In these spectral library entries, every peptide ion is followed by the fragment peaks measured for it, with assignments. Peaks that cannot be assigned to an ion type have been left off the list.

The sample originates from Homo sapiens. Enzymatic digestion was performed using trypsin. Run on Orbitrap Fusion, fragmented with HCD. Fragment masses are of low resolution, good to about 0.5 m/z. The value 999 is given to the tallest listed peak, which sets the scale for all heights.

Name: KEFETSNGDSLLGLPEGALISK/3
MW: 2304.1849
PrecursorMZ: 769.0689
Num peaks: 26
234.19 70 y2
240.17 56 b2-18
258.14 50 b2
347.19 63 y3
407.87 395 y8^2
460.31 65 y4
548.46 109 b10^2
588.44 130 y6
595.96 76 b11-18^2
635.39 80 b5
690.14 83 b13^2
814.54 999 y8
815.52 493 y8 iso1
927.63 96 y9
984.63 378 y10
985.60 255 y10 iso1
1077.49 156 b10-18
1095.49 209 b10
1096.50 140 b10 iso1
1097.66 181 y11
1190.55 63 b11-18
1208.62 250 b11
1209.55 179 b11 iso1
1378.75 145 b13
1379.72 114 b13 iso1
1491.82 47 b14
Probability: 99%

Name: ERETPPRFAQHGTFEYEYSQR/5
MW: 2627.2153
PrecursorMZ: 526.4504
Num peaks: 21
120.21 62 imm(F)
136.06 766 imm(Y)
175.12 143 y1
277.19 54 y4^2
303.30 84 y2
373.24 35 y3-17
390.25 433 y3
391.22 85 y3 iso1
450.79 108 b11^3
469.76 250 b12^3
503.48 536 b13^3
553.29 506 y4
595.58 999 b15^3
607.06 282 b10^2
650.00 198 b16^3
675.54 268 b11^2
682.20 184 y5
745.62 103 b13-18^2
754.56 142 b13^2
892.67 359 b15^2
960.40 20 y15^2
Probability: 99%

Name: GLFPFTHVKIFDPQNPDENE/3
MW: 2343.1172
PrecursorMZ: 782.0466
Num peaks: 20
120.22 494 imm(F)
130.13 222 y1-18
143.13 660 a2
148.04 343 y1
171.09 281 b2
262.19 559 y2
318.16 194 b3
585.22 206 y5-18
603.27 999 y5
604.21 362 y5 iso1
702.24 311 b12^2
814.56 355 b14^2
871.63 720 b15^2
899.50 232 b8
942.43 288 y8
977.73 244 b17^2
1013.85 193 y17^2
1287.75 167 b11
1402.78 347 b12
1403.79 329 b12 iso1
Probability: 99%